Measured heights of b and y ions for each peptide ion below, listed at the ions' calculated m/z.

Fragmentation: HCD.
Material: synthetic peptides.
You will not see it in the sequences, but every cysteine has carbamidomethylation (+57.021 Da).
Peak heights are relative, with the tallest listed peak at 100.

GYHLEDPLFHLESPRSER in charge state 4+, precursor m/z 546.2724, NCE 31
'175.119' '29' (y1)
'358.151' '34' (b3)
'358.156' '34' (b6++)
'366.193' '15' (y6++)
'370.860' '33' (y9+++)
'391.194' '4' (y3)
'406.682' '6' (b7++)
'419.883' '13' (y10+++)
'430.715' '18' (y7++)
'457.577' '8' (y11+++)
'471.235' '9' (b4)
'487.257' '53' (y8++)
'489.928' '73' (y12+++)
'528.271' '5' (y13+++)
'555.786' '70' (y9++)
'600.278' '6' (b5)
'608.979' '6' (y15+++)
'629.320' '100' (y10++)
'654.666' '7' (y16+++)
'685.862' '28' (y11++)
'715.305' '31' (b6)
'731.379' '5' (y6)
'734.389' '38' (y12++)
'769.867' '5' (b13++)
'791.902' '7' (y13++)
'812.357' '5' (b7)
'856.424' '6' (y14++)
'925.441' '5' (b8)

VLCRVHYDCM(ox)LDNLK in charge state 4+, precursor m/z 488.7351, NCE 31
'147.113' '21' (y1)
'213.160' '8' (b2)
'260.197' '11' (y2)
'301.679' '2' (y5++)
'348.508' '2' (b8+++)
'374.240' '21' (y3)
'383.213' '10' (b6++)
'455.212' '3' (y7++)
'464.745' '7' (b7++)
'489.267' '100' (y4)
'522.258' '38' (b8++)
'580.594' '4' (y13+++)
'594.257' '2' (y9++)
'602.273' '58' (b9++)
'602.351' '29' (y5)
'618.288' '4' (y14+++)
'628.360' '10' (b5)
'749.386' '1' (y6)
'765.419' '8' (b6)
'789.847' '1' (b12++)
'846.868' '2' (b13++)
'928.482' '2' (b7)
'1043.509' '3' (b8)

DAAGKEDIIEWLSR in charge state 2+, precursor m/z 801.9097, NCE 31
'175.119' '19' (y1)
'187.071' '27' (b2)
'258.108' '17' (b3)
'262.151' '14' (y2)
'315.130' '11' (b4)
'375.235' '12' (y3)
'443.225' '8' (b5)
'561.314' '34' (y4)
'572.267' '21' (b6)
'644.848' '23' (y10++)
'671.338' '2' (b12++)
'673.359' '41' (y11++)
'687.294' '18' (b7)
'690.357' '34' (y5)
'708.878' '40' (y12++)
'744.396' '39' (y13++)
'800.378' '14' (b8)
'803.441' '43' (y6)
'913.463' '8' (b9)
'916.525' '32' (y7)
'1031.552' '53' (y8)
'1042.505' '9' (b10)
'1160.595' '100' (y9)
'1228.584' '3' (b11)
'1288.690' '11' (y10)
'1345.711' '22' (y11)
'1416.748' '3' (y12)

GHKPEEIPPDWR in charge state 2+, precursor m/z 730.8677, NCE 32
'175.119' '6' (y1)
'195.088' '97' (b2)
'323.183' '21' (b3)
'361.198' '100' (y2)
'420.235' '1' (b4)
'476.225' '1' (y3)
'569.780' '2' (y9++)
'573.278' '2' (y4)
'633.828' '11' (y10++)
'670.331' '27' (y5)
'678.321' '2' (b6)
'783.415' '7' (y6)
'791.405' '7' (b7)
'888.457' '1' (b8)
'912.457' '5' (y7)
'1041.500' '4' (y8)
'1100.537' '4' (b10)
'1138.553' '86' (y9)
'1266.648' '4' (y10)

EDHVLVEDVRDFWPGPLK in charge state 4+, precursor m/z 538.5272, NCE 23
'147.113' '4' (y1)
'245.077' '1' (b2)
'256.166' '46' (y5++)
'260.197' '1' (y2)
'297.648' '2' (b5++)
'347.182' '4' (b6++)
'357.250' '7' (y3)
'382.136' '2' (b3)
'411.703' '4' (b7++)
'414.271' '16' (y4)
'481.204' '7' (b4)
'511.324' '100' (y5)
'547.595' '8' (b13+++)
'558.303' '2' (y9++)
'594.288' '18' (b5)
'607.838' '10' (y10++)
'654.315' '11' (b11++)
'665.351' '22' (y11++)
'674.686' '1' (y17+++)
'693.357' '36' (b6)
'727.849' '48' (b12++)
'729.872' '32' (y12++)
'779.407' '8' (y13++)
'820.889' '12' (b13++)
'822.399' '3' (b7)
'937.426' '2' (b8)

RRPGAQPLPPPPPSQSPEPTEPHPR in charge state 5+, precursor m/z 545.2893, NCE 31
'175.119' '3' (y1)
'222.798' '1' (b6+++)
'253.645' '4' (y4++)
'255.149' '3' (b7+++)
'272.172' '5' (y2)
'292.844' '35' (b8+++)
'325.195' '52' (b9+++)
'333.693' '24' (b6++)
'357.545' '10' (b10+++)
'382.220' '1' (b7++)
'389.896' '3' (b11+++)
'409.231' '1' (y3)
'417.217' '9' (y7++)
'438.762' '100' (b8++)
'481.738' '1' (y8++)
'487.288' '7' (b9++)
'506.283' '13' (y4)
'519.255' '1' (y14+++)
'530.265' '6' (y9++)
'535.815' '7' (b10++)
'573.781' '4' (y10++)
'584.341' '8' (b11++)
'616.308' '1' (y17+++)
'632.867' '2' (b12++)
'635.326' '3' (y5)
'681.326' '2' (y12++)
'729.852' '15' (y13++)
'736.374' '2' (y6)
'778.379' '21' (y14++)
'788.939' '1' (b15++)
'826.905' '3' (y15++)
'832.455' '1' (b16++)
'833.426' '14' (y7)
'875.431' '6' (y16++)
'962.469' '2' (y8)
'1059.522' '10' (y9)
'1146.554' '3' (y10)

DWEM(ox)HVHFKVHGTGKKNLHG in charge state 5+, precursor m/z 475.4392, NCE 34
'213.098' '100' (y2)
'284.664' '10' (y5++)
'302.114' '29' (b2)
'326.182' '24' (y3)
'348.711' '4' (y6++)
'350.193' '22' (y10+++)
'377.222' '12' (y7++)
'383.216' '8' (y11+++)
'427.746' '8' (y8++)
'440.225' '31' (y4)
'456.257' '47' (y9++)
'474.937' '24' (y13+++)
'520.623' '44' (y14+++)
'524.786' '56' (y10++)
'553.646' '8' (y15+++)
'574.320' '44' (y11++)
'599.332' '36' (y16+++)
'638.368' '16' (y12++)
'711.902' '20' (y13++)
'753.437' '8' (y7)
'780.431' '14' (y14++)
'911.506' '9' (y9)